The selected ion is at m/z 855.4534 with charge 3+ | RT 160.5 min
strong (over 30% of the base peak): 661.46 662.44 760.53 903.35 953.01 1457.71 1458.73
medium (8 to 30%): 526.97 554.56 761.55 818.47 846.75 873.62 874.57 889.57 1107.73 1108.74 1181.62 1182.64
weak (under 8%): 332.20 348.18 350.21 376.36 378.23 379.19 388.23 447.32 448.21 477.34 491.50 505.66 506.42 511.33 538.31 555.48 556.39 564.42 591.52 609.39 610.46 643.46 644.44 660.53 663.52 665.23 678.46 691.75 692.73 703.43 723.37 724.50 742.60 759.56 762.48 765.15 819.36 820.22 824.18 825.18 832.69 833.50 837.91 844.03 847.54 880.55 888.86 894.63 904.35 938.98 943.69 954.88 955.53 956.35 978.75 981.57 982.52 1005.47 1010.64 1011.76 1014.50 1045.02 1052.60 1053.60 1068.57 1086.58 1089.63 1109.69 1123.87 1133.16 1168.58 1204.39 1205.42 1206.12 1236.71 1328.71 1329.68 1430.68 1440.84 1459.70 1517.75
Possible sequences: {"(+229.16)-ASPAFDYAEFEPHIVPSTK(+229.16)": "almost certain"}
Modified residues: a TMT 6/10/11-plex tag on the N-terminus and a TMT 6/10/11-plex tag on K19; Calculated monoisotopic mass: 2563.3364 Da; Cleavages seen: 16 of 18; Source protein: Surfeit locus protein 2 (SURF2, Q15527); Organism: Homo sapiens; Neutral mass: 2563.338 Da; Residues the ladder does not order: A1-S2, P3-A4
Matched peaks:
376.36	y1
477.34	y2
564.42	y3
661.46	y4
760.53	y5
873.62	y6
1010.64	y7
1107.73	y8
554.56	y8^2+
388.23	b2
556.39	b4
703.43	b5
818.47	b6
981.57	b7
1052.60	b8
526.97	b8^2+
1181.62	b9
591.52	b9^2+
1328.71	b10
1457.71	b11
846.75	b13^2+
903.35	b14^2+
643.46	y4-18
662.44	y4 M+1
761.55	y5 M+1
819.36	b6 M+1
1053.60	b8 M+1
1182.64	b9 M+1
1329.68	b10 M+1

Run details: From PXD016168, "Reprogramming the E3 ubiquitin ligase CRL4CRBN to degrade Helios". Sample origin: Homo sapiens. Experimental condition: run type: fraction series; strain: Jurkat; material: cells; health: T-cell acute lymphoblastic leukemia cell line; time: 4 hours; tmt channels: vehicle (DMSO) x3, ALV1 1 µM, ALV2 1 µM; fraction: 22. The digest was prepared with trypsin. Tandem mass spectra were obtained on Orbitrap Fusion Lumos by means of CID fragmentation. The fragment scans are low resolution (about ±0.5 m/z).